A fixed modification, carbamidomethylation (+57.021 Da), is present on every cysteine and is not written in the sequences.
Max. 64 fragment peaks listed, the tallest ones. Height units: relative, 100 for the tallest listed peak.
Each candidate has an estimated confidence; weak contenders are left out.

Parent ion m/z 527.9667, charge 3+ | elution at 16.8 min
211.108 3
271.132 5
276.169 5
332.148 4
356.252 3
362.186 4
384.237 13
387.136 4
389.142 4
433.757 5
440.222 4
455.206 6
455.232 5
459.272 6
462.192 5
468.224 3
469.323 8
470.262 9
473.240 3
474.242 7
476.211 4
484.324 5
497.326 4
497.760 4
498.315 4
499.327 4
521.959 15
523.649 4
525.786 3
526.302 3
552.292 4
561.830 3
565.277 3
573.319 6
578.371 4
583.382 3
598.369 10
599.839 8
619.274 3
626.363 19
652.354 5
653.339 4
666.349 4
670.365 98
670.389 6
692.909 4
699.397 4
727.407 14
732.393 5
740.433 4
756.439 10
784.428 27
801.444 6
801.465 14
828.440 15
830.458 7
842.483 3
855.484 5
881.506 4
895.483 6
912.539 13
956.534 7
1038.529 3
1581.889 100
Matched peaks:
prec 1581.889
y6 670.365
b8 784.428
b6 626.363
prec-H2O^3 521.959
b7 727.407
b4 384.237
b9 912.539
a8 756.439
a6 598.369
y9-NH3^2 470.262
y11^2 599.839
y9 956.534
b9-NH3 895.483
y5 573.319
y4 459.272
y8 855.484
y6-NH3 653.339
b5 497.326
Match: RGGLIETGKPNNLGR
Conf.: 99%
Mods: none
Share of listed intensity explained: 64%
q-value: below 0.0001
Observed mass: 1580.878 Da
Order taken from the database: R1-L4, N12-R15

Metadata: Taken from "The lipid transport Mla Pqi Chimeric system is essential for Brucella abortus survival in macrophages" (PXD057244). Organism of origin: Brucella abortus. The sample: material: cell lysate; extract: Strep-tag affinity pull-down of MpcA (MagStrep XT beads). The peptides come from proteins digested with trypsin. Mass spectrometer used: timsTOF Pro.